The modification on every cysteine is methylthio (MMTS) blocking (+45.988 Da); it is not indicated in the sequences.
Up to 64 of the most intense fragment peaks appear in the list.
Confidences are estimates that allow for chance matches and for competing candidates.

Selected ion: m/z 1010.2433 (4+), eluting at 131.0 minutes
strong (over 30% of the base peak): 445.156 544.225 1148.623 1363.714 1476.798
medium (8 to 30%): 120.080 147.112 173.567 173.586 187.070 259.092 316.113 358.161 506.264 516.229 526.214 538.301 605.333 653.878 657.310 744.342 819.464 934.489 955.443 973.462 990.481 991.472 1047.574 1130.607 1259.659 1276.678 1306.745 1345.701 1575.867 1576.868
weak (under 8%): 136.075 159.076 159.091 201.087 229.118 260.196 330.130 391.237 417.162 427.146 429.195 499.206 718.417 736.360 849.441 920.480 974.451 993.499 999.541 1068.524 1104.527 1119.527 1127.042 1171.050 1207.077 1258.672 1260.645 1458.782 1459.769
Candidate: ELQSYAQEIGIFFTASGMDEMAVEFLHELNVPFFK
How sure: 0.60
Measured neutral mass: 4036.944 Da
Explained peaks:
147.112: y1
538.301: y4
1130.607: y9
1127.042: y19^2
1119.527: b10
120.080: immonium F
136.075: immonium Y
Likely co-fragmented peptide: DAEEVISQTIDTIVDMIK/2 at m/z 1010.51, with b2 187.070, y2 260.196, b3 316.113, y3 391.237, b4 445.156, y4 506.264, b5 544.225, y5 605.333, b6 657.310, y6 718.417, b7 744.342, y7 819.464, y8 934.489, y9 1047.574, y10 1148.623, y11 1276.678, y12 1363.714, y13 1476.798, y14 1575.867

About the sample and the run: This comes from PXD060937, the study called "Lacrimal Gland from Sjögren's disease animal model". In terms of species, the sample is from Mus musculus. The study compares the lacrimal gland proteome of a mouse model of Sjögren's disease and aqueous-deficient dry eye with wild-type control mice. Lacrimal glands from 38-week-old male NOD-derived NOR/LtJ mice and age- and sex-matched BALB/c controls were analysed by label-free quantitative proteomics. Conditions of this sample: material: lacrimal gland; strain: NOR/LtJ (NOD-derived); health: Sjögren's disease model (dry eye); time: 38 weeks of age; extract: urea lysate, S-Trap tryptic digest. enzyme=trypsin. Setup: Orbitrap Fusion ETD, HCD.